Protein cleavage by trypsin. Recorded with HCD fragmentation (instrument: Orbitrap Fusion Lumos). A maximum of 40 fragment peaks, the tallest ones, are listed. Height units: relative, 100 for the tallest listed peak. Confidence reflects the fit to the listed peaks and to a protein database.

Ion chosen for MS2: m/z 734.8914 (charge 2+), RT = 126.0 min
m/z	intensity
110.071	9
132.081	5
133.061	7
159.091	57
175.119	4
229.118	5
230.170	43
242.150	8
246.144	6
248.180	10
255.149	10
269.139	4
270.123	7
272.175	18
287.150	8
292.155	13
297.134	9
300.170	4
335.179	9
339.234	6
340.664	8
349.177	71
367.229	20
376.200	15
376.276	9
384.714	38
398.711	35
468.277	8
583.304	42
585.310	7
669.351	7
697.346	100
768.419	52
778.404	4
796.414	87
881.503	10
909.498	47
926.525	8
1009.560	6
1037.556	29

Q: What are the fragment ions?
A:
- 133.06: y1 +N
- 246.14: y2 +L
- 367.23: b1 +(tmt)-H
- 468.28: b2 +T
- 583.30: b3 +D
- 697.35: b4 +N
- 796.41: b5 +V
- 398.71: b5 2+
- 909.50: b6 +I
- 1037.56: b7 +Q
- 229.12: y2-NH3
- 778.40: b5-H2O
- 339.23: a1
- 669.35: a4
- 768.42: a5
- 881.50: a6
- 1009.56: a7
- 242.15: internal IQ
- 272.18: internal WL-CO
- 300.17: internal WL
- 110.07: imm. H
- 159.09: imm. W
- 230.17: whole tag

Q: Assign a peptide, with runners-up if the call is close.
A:
1. (tmt)-HTDNVIQWLN | confident, 99%

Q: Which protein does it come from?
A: Ras GTPase-activating-like protein IQGAP1 (ZNF774, A0A8D1QUC7), residues 164 to 173; the same sequence is also encoded elsewhere (other genes: 5).

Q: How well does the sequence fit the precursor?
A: The calculated value is m/z 734.8909, and the resulting error is +0.6 ppm.

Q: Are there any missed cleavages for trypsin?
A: None present.

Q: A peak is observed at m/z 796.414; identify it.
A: It is b5 at m/z 796.414: the first 5 residues (HTDNV), charge 1+.